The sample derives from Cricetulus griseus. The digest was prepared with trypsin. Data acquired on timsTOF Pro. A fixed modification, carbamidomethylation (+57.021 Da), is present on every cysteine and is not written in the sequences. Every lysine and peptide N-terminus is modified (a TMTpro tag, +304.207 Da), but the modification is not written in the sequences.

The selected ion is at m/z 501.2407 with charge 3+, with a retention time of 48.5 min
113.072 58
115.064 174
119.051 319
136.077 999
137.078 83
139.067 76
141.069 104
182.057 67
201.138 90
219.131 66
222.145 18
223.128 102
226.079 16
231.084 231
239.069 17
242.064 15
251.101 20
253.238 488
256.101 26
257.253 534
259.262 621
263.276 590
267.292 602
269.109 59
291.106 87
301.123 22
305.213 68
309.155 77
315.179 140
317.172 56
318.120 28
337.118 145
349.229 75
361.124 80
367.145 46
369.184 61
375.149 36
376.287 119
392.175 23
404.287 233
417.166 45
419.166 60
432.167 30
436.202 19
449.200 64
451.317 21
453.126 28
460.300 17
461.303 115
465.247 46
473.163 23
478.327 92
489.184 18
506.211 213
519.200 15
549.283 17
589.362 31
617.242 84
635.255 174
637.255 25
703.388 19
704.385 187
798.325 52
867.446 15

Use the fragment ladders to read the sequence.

The precursor, m/z 501.2407 with charge state 3+, has neutral mass 1500.700 Da.

y series, read from the C-terminus, starting from water plus a proton (19.018):
y? 392.175: +373.157 = a gap of unknown composition
y? 449.200: +57.025 = G
y? 506.211: +57.011 = G
y? 635.255: +129.044 = E
y? 798.325: +163.070 = Y
Beyond the last y ion, up to the whole peptide (MH+): 703.38 = a gap of unknown composition

b series (read from the N-terminus; start 1.007, a proton):
b1 404.287: +403.280 = V with the terminal +304.21
b2 461.303: +57.016 = G
b3 589.362: +128.059 = Q
b4 704.385: +115.023 = D
b5 867.446: +163.061 = Y

What the steps support is VGQDYEGG[373.157 Da]; they leave the rest open.

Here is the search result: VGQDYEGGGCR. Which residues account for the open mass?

Gap 373.157 -> GC(+57.02)R (373.153)
Peptide mass: 1500.695 Da (calculated).

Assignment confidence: high, 99%
Fragment assignments: 136.077 (Imm-Y), 404.287 (b1+), 506.211 (y5+), 704.385 (b4+), 635.255 (y6+), 376.287 (a1+), 461.303 (b2+), 617.242 (y6-H2O+), 305.213 (intact tag), 449.200 (y4+), 798.325 (y7+), 375.149 (y3-NH3+), 589.362 (b3+), 432.167 (y4-NH3+), 318.120 (y2-NH3+), 392.175 (y3+), 489.184 (y5-NH3+), 867.446 (b5+)